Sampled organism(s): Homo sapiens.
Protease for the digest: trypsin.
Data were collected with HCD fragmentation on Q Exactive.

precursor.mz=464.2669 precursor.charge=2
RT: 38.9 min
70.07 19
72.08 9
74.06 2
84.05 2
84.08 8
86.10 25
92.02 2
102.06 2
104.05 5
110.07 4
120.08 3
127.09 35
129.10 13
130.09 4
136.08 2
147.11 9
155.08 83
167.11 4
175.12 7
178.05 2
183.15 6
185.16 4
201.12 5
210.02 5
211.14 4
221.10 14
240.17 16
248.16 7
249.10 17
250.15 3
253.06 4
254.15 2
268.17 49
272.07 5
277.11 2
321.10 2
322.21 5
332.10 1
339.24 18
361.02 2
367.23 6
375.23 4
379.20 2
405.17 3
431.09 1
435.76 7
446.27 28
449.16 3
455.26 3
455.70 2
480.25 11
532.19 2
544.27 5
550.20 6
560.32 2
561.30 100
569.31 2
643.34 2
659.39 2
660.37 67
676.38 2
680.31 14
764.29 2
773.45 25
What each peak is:
* 175.12 = y1 +R
* 375.23 = y3 +SL
* 446.27 = y4 +A
* 561.30 = y5 +N[+0.9840]
* 660.37 = y6 +V
* 773.45 = y7 +L
* 435.76 = y8²⁺ +P
* 155.08 = b2 +GP
* 268.17 = b3 +L
* 367.23 = b4 +V
* 544.27 = y5-NH3
* 643.34 = y6-NH3
* 250.15 = b3-H2O
* 127.09 = a2
* 240.17 = a3
* 339.24 = a4
* 455.26 = precursor-H2O²⁺
* 183.15 = internal-PL-CO
* 201.12 = internal-SL
* 211.14 = internal-PL
* 70.07 = imm P
* 72.08 = imm V
* 86.10 = imm L/I
Interpretation: GPLVN[+0.9840]ASLR
Certainty: high, 99%
Modifications: deamidation on N5
Precursor error: +0.8 ppm
Share of listed intensity explained: 74%
Bond coverage: 7 of 8
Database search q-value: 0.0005
Protein: Protein arginine N-methyltransferase 5 (PRMT5, O14744)
Location: 369-377
Precursor neutral mass: 926.519 Da
Order taken from the database: S7-L8